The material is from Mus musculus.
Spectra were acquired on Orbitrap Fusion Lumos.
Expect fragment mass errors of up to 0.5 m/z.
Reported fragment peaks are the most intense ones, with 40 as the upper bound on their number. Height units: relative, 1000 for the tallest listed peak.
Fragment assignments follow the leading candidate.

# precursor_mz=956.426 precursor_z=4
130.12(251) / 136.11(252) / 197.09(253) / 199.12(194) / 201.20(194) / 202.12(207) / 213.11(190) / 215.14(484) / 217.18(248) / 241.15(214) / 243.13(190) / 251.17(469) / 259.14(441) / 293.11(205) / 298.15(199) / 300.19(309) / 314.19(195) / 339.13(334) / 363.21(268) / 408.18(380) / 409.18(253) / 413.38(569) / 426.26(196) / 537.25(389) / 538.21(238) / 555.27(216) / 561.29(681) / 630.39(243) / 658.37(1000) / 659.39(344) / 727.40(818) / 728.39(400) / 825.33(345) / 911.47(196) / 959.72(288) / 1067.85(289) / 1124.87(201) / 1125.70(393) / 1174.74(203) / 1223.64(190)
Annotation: none made
Peptide call: no reliable match
Observed mass: 3821.675 Da